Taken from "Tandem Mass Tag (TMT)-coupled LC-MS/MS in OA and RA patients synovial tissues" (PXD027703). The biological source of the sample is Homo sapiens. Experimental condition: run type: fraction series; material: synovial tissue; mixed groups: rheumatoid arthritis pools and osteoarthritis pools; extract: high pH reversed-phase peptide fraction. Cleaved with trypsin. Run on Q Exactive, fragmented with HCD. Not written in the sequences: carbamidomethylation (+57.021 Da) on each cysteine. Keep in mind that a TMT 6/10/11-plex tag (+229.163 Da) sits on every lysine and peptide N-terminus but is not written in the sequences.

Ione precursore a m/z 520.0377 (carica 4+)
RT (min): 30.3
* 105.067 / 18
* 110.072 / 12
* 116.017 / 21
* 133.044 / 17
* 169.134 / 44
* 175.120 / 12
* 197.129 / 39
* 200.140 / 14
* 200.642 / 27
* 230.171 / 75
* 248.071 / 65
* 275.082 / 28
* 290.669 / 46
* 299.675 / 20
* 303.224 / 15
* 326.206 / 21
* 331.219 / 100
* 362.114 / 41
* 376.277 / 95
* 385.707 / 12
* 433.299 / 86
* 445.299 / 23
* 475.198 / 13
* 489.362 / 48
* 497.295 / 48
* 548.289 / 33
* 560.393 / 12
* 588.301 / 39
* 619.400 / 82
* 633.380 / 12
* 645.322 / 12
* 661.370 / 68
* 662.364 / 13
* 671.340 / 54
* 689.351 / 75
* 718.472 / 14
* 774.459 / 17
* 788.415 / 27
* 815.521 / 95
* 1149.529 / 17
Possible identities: {"TPCTVSCNIPVVSGK": "99%"}
Calculated mass: 2076.1113 Da
Precursor error: +5.0 ppm
Matched intensity: 68%
Bonds covered: 10 of 14
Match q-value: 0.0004
Measured neutral mass: 2076.122 Da
Assignments:
| m/z | ion |
|---|---|
| 133.04 | imm C(cam) |
| 169.13 | PV-28 internal |
| 197.13 | PV internal |
| 230.17 | tag ion |
| 248.07 | SC internal |
| 275.08 | CN internal |
| 303.22 | a1 |
| 331.22 | b1 |
| 362.11 | SCN internal |
| 376.28 | y1 |
| 433.30 | y2 |
| 475.20 | SCNI internal |
| 588.30 | b3 |
| 619.40 | y4 |
| 671.34 | b4-18 |
| 689.35 | b4 |
| 718.47 | y5 |
| 788.42 | b5 |
| 815.52 | y6 |
| 1149.53 | b8 |